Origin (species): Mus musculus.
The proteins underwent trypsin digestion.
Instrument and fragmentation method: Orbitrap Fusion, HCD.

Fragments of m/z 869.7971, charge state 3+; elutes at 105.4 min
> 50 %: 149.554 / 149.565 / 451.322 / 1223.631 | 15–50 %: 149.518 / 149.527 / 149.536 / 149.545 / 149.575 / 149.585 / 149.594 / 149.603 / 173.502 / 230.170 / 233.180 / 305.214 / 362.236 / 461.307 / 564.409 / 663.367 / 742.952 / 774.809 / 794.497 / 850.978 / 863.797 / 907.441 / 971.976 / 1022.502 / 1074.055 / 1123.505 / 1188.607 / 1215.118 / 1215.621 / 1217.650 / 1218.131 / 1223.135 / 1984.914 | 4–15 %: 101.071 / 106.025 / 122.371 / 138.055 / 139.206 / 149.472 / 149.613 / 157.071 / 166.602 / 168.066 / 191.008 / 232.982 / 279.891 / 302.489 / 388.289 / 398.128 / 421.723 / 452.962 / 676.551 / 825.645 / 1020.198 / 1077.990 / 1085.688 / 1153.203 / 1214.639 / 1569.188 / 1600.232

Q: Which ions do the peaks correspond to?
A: 451.322 y1 +K[TMTpro], 564.409 y2 +L, 794.497 y4 +ET, 742.952 y7++ +EEK[TMTpro], 850.978 y9++ +TD, 1074.055 y13++, 362.236 b1 +[TMTpro]-G, 461.307 b2 +V, 663.367 b4 +SD, 907.441 b6 +ED, 1123.505 b8 +TD, 971.976 b12++, 1022.502 b13++ +T, 863.797 precursor-H2O+++, 305.214 intact tag

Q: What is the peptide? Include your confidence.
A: [TMTpro]-GVSDEDTDEEK[TMTpro]ETLK[TMTpro]
Certainty: high, 99%

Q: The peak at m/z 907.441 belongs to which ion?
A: m/z 907.441 = b6; the first 6 residues (GVSDED), charge 1+.

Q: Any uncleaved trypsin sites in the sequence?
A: The number of missed sites is 1: after K11.

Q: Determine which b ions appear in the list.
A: b1, b2, b4, b6, b8, b12 and b13.